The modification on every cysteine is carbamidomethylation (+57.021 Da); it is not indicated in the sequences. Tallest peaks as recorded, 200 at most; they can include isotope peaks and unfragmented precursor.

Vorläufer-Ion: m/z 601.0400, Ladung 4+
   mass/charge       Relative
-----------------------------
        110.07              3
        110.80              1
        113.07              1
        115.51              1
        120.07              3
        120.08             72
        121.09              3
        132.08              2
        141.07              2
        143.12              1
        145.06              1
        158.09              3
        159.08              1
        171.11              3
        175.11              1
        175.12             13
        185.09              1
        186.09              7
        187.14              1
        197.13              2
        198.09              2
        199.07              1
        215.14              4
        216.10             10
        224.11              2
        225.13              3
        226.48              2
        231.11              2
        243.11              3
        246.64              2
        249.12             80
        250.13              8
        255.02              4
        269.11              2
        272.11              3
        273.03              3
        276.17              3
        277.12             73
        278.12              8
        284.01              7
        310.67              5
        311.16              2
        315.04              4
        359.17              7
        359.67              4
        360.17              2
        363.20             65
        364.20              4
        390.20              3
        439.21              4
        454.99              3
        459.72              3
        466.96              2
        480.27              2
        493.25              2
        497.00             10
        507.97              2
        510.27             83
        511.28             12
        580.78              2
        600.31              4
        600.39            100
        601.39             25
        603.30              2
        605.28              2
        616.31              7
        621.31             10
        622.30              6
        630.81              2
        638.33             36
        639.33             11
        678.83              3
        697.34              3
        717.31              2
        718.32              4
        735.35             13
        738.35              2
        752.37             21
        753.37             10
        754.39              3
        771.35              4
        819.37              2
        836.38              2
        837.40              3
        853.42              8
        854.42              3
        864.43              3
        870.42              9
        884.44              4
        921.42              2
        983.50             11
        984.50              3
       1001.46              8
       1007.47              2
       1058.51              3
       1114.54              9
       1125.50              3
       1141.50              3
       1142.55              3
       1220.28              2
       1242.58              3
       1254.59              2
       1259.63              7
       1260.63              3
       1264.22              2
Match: FELGSSSIAHMVMGTTNQFSTR, probability 99%
PTMs: none
Molecular formula: C102H161N29O34S2
Monoisotopic mass: 2400.1202 Da
Share of listed intensity explained: 62%
Stretches of unproven order: F1-E2, G4-M11, V12-T15
Peaks accounted for:
175.12 → y1 +R
276.17 → y2 +T
363.20 → y3 +S
510.27 → y4 +F
638.33 → y5 +Q
752.37 → y6 +N
853.42 → y7 +T
621.31 → y11^2+
277.12 → b2 +FE
390.20 → b3 +L
580.78 → b11^2+
158.09 → y1-NH3
246.64 → y4-H2O^2+
310.67 → y5-H2O^2+
735.35 → y6-NH3
1125.50 → y10-NH3
249.12 → a2
141.07 → GT-H2O internal
143.12 → LG-CO internal
145.06 → GS internal
159.08 → GT internal
171.11 → LG internal
198.09 → TN-H2O internal
216.10 → TN internal
243.11 → NQ internal
269.11 → HM internal
439.21 → AHMV internal
110.07 → Imm-H
120.08 → Imm-F
121.09 → Imm-F isotope
250.13 → a2 isotope
278.12 → b2 isotope
364.20 → y3 isotope
511.28 → y4 isotope
639.33 → y5 isotope
753.37 → y6 isotope
854.42 → y7 isotope

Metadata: Source species: Homo sapiens. Digestion: trypsin. How were the ions fragmented? By HCD.